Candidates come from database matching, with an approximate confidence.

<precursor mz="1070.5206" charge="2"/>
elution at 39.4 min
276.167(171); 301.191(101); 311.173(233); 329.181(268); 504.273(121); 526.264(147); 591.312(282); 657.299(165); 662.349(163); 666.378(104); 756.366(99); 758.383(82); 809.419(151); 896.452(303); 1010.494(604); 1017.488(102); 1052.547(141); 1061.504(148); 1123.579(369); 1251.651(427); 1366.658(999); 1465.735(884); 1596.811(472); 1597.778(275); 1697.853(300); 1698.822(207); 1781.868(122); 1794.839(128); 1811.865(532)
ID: NTINTMVDQLNSFASEVTR (prob. 99%)
Calculated mass: 2139.0266 Da
Precursor error: +0.0 ppm
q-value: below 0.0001
Stretches of unproven order: N1-I3, N4-M6, D8-Q9, S15-V17, T18-R19
Peak annotations: 276.167 = y2, 301.191 = a3, 311.173 = b3-H2O, 329.181 = b3, 526.264 = b5-H2O, 591.312 = y5, 657.299 = b6-H2O, 662.349 = y6, 756.366 = b7-H2O, 809.419 = y7, 896.452 = y8, 1010.494 = y9, 1123.579 = y10, 1366.658 = y12, 1465.735 = y13, 1794.839 = y16-NH3, 1811.865 = y16

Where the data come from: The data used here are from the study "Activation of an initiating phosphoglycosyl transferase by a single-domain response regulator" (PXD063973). Organism(s): Myxococcus xanthus DK 1622. The sample: strain: DK1622 background; material: cells. Protein digestion was performed with trypsin. Fragmentation: HCD; instrument: Orbitrap Exploris 480.